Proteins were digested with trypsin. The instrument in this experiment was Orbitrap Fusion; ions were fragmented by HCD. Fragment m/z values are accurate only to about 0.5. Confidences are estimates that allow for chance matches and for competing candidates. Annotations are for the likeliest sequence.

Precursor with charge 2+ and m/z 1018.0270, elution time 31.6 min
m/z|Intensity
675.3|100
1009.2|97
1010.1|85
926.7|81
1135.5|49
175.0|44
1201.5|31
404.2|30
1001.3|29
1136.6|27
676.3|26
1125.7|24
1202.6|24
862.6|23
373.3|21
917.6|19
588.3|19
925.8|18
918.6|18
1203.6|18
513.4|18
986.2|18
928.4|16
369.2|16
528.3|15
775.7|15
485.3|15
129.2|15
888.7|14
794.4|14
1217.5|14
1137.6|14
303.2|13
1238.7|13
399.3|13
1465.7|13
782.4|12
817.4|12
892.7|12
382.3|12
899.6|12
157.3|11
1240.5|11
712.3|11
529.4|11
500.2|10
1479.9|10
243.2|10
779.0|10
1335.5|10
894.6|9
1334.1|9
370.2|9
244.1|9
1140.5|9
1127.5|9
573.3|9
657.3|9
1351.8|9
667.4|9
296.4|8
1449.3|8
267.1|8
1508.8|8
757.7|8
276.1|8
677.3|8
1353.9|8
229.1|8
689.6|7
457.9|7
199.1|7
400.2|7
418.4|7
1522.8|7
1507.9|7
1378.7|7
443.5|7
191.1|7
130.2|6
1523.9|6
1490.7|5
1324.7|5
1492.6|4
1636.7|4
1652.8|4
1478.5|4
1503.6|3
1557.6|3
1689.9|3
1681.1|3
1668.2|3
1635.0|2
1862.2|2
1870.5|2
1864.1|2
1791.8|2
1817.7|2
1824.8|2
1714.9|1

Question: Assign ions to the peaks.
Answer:
ion	m/z
y1	175.0
y3	399.3
y4	528.3
y5	657.3
y6	794.4
y9	1125.7
y10	1238.7
y11	1351.8
y12	1465.7
y13	1522.8
b5	513.4
b13	1378.7
b14	1507.9
b15	1636.7
y3-NH3	382.3
b7-NH3	667.4
b14-NH3	1490.7
a5	485.3
precursor-H2O++	1009.2
b14 M+1	1508.8
y13 M+1	1523.9

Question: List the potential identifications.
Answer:
- VAGREGNLIAIFHEEHSR: almost certain

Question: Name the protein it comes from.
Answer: Dynamin-binding protein (DNMBP, Q6XZF7), residues 1210 to 1227.